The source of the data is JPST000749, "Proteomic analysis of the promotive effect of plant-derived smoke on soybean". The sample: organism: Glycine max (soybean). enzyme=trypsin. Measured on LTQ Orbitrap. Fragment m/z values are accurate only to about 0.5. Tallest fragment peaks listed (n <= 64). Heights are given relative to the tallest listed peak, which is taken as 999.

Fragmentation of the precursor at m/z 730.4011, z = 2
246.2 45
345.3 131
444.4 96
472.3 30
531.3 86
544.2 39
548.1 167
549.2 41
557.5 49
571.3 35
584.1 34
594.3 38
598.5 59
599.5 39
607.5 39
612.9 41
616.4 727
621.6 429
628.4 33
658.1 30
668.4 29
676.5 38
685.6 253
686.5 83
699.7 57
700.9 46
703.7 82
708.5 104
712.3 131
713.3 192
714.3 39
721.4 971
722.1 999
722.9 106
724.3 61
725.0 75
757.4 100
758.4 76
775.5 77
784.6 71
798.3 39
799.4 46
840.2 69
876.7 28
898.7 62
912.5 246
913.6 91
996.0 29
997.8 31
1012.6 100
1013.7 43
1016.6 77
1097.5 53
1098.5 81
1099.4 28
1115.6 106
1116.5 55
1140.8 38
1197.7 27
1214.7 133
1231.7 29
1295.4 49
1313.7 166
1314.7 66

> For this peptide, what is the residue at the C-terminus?
Lysine [K].

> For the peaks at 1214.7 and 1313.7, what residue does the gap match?
The interval measures 99.0 and matches valine (V), residue mass 99.1.

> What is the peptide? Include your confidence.
1. SMTQNNVGALVVVK (confident)

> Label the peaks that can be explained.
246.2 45 y2
345.3 131 y3
444.4 96 y4
472.3 30 ?
531.3 86 ?
544.2 39 ?
548.1 167 ?
549.2 41 ?
557.5 49 y5
571.3 35 ?
584.1 34 ?
594.3 38 ?
598.5 59 ?
599.5 39 ?
607.5 39 ?
612.9 41 ?
616.4 727 ?
621.6 429 y12^2+
628.4 33 y6
658.1 30 ?
668.4 29 ?
676.5 38 b6
685.6 253 y7
686.5 83 y7 M+1
699.7 57 ?
700.9 46 ?
703.7 82 ?
708.5 104 ?
712.3 131 ?
713.3 192 ?
714.3 39 ?
721.4 971 p-18^2+
722.1 999 ?
722.9 106 ?
724.3 61 ?
725.0 75 ?
757.4 100 b7-18
758.4 76 ?
775.5 77 b7
784.6 71 y8
798.3 39 ?
799.4 46 ?
840.2 69 ?
876.7 28 ?
898.7 62 y9
912.5 246 ?
913.6 91 ?
996.0 29 ?
997.8 31 ?
1012.6 100 y10
1013.7 43 y10 M+1
1016.6 77 b10
1097.5 53 ?
1098.5 81 ?
1099.4 28 ?
1115.6 106 b11
1116.5 55 b11 M+1
1140.8 38 y11
1197.7 27 b12-17
1214.7 133 b12
1231.7 29 ?
1295.4 49 ?
1313.7 166 b13
1314.7 66 b13 M+1